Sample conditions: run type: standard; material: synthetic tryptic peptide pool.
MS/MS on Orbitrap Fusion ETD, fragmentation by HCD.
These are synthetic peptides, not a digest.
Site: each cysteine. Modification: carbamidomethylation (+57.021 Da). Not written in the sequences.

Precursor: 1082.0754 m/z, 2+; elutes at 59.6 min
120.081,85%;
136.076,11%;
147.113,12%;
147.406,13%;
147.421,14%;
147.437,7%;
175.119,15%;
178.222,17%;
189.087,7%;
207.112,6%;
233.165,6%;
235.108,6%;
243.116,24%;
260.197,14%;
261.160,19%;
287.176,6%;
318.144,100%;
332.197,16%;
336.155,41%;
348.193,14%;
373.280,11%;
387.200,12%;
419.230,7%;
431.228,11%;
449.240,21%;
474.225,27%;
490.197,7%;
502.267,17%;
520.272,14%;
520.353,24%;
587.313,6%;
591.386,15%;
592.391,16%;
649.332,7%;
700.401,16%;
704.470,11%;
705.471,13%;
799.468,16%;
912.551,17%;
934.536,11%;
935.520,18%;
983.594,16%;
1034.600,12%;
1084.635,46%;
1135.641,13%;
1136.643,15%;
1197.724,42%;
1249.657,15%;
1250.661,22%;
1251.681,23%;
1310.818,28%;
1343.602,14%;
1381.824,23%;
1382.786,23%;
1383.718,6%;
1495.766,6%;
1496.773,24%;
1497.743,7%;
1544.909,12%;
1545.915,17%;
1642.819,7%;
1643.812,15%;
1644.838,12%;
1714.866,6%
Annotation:
175.119 → y1
387.200 → y3
474.225 → y4
587.313 → y5
700.401 → y6
799.468 → y7
912.551 → y8
983.594 → y9
1084.635 → y10
1197.724 → y11
1310.818 → y12
1381.824 → y13
1544.909 → y14
490.197 → b4
348.193 → internal-YAL
136.076 → immonium Y
1545.915 → y14 isotope
Putative peptide: MTQEEYALLTAIVILSPDR
Confidence in the match: 99%
Elemental formula: C96H159N23O31S
Matched intensity: 29%
Backbone bonds with an ion: 14 of 18
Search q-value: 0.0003
Measured neutral mass: 2162.136 Da